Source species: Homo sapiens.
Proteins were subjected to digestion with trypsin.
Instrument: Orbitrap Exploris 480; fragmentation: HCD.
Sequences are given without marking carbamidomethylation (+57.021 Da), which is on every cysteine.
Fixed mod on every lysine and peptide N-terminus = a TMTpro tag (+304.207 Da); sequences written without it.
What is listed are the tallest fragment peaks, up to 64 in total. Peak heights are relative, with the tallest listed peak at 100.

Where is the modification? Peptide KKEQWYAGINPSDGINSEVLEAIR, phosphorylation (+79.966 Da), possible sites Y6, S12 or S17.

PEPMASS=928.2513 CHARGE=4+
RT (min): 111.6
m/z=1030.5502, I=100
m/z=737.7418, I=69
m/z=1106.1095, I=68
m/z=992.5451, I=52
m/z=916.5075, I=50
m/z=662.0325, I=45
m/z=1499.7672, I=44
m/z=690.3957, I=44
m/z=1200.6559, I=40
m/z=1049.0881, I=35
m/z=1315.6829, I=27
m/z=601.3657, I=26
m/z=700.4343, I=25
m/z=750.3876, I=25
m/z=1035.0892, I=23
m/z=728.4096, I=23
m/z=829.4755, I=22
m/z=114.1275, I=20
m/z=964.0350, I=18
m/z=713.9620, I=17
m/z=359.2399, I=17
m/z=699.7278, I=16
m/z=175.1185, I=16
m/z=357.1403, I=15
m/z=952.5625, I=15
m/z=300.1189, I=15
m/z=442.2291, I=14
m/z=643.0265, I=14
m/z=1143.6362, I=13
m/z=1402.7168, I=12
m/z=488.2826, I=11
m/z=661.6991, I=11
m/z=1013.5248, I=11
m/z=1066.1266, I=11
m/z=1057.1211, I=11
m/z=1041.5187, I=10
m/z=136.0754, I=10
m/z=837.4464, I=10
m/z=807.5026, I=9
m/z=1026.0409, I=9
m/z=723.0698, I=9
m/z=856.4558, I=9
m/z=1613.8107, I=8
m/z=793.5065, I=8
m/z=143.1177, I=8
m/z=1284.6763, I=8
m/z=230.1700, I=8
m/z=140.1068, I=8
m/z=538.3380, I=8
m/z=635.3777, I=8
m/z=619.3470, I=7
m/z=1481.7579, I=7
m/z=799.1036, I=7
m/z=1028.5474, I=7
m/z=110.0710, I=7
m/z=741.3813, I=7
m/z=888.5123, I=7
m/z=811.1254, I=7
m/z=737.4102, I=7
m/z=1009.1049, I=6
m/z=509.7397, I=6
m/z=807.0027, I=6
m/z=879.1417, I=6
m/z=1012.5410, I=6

Assigned site Y6: KKEQWY[+79.9663]AGINPSDGINSEVLEAIR. The ions b10+++ at 737.7418, b8++ at 992.5451 and b10++ at 1106.1095 fit Y6 and not S12. On the basis of b10+++ at 737.7418, y9 at 1030.5502 and b10++ at 1106.1095, the site that fits is Y6, not S17.

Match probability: 99%
Peak annotations: 136.08 = immonium Y, 175.12 = y1, 300.12 = int PSD, 357.14 = int PSDG, 359.24 = y3, 488.28 = y4, 538.34 = b5+++, 601.37 = y5, 619.35 = b6+++, 643.03 = b7+++, 662.03 = b8+++, 699.73 = b9+++, 700.43 = y6, 713.96 = b4++, 737.74 = b10+++, 741.38 = y14-H2O++, 750.39 = y14++, 799.10 = b12+++, 807.00 = b5++, 807.50 = b5++ 13C, 829.48 = y7, 837.45 = b13+++, 856.46 = b14+++, 916.51 = y8, 964.04 = b7++, 992.55 = b8++, 1012.54 = y9-H2O, 1013.52 = y9-NH3, 1030.55 = y9, 1049.09 = b9++, 1106.11 = b10++, 1143.64 = y10, 1200.66 = y11, 1315.68 = y12, 1402.72 = y13, 1481.76 = y14-H2O, 1499.77 = y14, 1613.81 = y15